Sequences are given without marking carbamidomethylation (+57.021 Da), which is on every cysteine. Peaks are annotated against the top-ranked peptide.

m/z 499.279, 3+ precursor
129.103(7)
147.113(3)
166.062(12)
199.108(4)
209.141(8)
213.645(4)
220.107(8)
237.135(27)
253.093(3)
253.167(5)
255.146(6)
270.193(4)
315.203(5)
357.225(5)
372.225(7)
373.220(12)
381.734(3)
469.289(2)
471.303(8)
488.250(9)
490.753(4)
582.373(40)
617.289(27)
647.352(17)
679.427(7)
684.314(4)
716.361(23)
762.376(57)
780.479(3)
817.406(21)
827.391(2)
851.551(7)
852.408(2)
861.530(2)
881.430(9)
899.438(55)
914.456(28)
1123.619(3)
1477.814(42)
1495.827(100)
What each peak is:
373.220 y3
488.250 y4
617.289 y5
716.361 y6
817.406 y7
914.456 y8
270.193 b2
357.225 b3
582.373 b5
679.427 b6
780.479 b7
1123.619 b10
255.146 y2-NH3
253.167 b2-NH3
381.734 b7-H2O²⁺
861.530 b8-H2O
1495.827 p
469.289 internal-RSPK
Matches:
* IRSPKPTVEDTPR - 0.99
Elemental formula: C64H110N20O21
Bond coverage: 8 of 12
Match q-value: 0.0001
Protein: Uncharacterized protein LOC113492085 (LOC113492085, A0A7E5VA75)
Taxon: Trichoplusia ni
Neutral mass: 1494.815 Da

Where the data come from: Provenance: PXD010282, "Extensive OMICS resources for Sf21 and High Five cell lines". Organisms in this study: Spodoptera frugiperda and Trichoplusia ni. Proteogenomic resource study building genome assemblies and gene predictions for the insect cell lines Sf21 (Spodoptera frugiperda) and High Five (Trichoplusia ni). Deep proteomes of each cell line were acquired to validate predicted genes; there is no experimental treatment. Protease: trypsin. Multiply charged fragments may be listed at their singly charged m/z, since the data were charge-deconvoluted.